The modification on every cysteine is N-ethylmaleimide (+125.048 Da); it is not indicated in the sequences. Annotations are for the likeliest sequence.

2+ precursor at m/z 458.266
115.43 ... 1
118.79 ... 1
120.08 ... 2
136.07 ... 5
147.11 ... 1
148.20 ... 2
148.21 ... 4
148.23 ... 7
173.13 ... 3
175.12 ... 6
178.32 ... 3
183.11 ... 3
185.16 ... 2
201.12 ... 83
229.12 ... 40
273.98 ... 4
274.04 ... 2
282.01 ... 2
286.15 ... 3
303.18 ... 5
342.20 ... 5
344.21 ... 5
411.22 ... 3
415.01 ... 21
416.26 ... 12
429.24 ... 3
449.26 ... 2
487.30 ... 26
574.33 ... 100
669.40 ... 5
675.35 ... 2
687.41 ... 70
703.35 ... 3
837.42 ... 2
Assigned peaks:
y1: 175.12
a2: 201.12
b2: 229.12
y2-NH3: 286.15
y2: 303.18
b3: 342.20
y6 2+: 344.21
b4-H2O: 411.22
y3: 416.26
b4: 429.24
precursor-H2O 2+: 449.26
y4: 487.30
y5: 574.33
y6-H2O: 669.40
y6: 687.41
Rank 1: DLLSALQR (99%)
Modified residues: none
Elemental formula: C39H70N12O13
Theoretical neutral mass: 914.5185 Da
Bonds covered: 6 of 7
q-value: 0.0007
Neutral mass: 914.517 Da
Order not fixed by the main ion series: D1-L2

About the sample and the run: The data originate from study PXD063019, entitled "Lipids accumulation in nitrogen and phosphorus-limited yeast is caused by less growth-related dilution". Species in the dataset: Yarrowia lipolytica and Rhodotorula toruloides. Sample details: strain: IFO0880; material: cells; method: label-free data-dependent acquisition, Orbitrap Fusion Lumos. The digestion used trypsin. Fragmentation by HCD.